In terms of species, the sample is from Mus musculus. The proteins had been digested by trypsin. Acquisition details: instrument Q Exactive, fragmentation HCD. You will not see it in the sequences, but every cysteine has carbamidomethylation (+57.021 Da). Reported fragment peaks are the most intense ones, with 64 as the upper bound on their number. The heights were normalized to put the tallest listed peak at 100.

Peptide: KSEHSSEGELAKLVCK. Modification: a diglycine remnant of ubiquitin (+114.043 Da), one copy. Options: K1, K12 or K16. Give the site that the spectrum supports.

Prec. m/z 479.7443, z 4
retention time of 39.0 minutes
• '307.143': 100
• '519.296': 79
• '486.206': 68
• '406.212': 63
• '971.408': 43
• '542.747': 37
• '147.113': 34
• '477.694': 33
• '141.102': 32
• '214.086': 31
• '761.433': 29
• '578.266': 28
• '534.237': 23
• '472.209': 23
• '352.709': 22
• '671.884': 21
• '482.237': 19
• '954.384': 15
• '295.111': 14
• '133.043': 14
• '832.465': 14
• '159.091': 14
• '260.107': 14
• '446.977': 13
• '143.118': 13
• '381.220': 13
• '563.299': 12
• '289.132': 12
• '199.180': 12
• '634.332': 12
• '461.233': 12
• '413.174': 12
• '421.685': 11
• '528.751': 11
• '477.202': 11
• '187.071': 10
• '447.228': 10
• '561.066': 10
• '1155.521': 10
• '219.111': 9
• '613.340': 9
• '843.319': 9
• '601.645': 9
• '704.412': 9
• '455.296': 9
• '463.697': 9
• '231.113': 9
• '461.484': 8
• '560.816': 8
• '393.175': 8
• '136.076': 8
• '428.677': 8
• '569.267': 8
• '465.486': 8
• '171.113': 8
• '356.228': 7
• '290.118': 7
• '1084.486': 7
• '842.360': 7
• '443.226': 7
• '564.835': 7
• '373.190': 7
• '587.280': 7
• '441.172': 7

With the modification at K12, the peptide reads KSEHSSEGELAK(gg)LVCK. On the basis of y2 at 307.143, y3 at 406.212 and y4 at 519.296, the site that fits is K12, not K16. Judged by b9²⁺ at 486.206, b10²⁺ at 542.747 and b9 at 971.408, the fit is to K12 and not to K1.

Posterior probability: 0.99
Fragment matches: y2 at 307.143; y4 at 519.296; b9²⁺ at 486.206; y3 at 406.212; b9 at 971.408; b10²⁺ at 542.747; y1 at 147.113; b9-NH3²⁺ at 477.694; y5 at 761.433; b11²⁺ at 578.266; b10-NH3²⁺ at 534.237; b4 at 482.237; b9-NH3 at 954.384; imm. C(cam) at 133.043; y6 at 832.465; internal VC at 260.107; y5²⁺ at 381.220; y2-H2O at 289.132; b8-NH3²⁺ at 413.174; b8²⁺ at 421.685; b9-H2O²⁺ at 477.202; internal EG at 187.071; b11 at 1155.521; internal K(gg)LV at 455.296; b7²⁺ at 393.175; b5 at 569.267; internal K(gg)L at 356.228; y2-NH3 at 290.118; b10 at 1084.486; b8 at 842.360; internal LVC at 373.190; internal SEHS at 441.172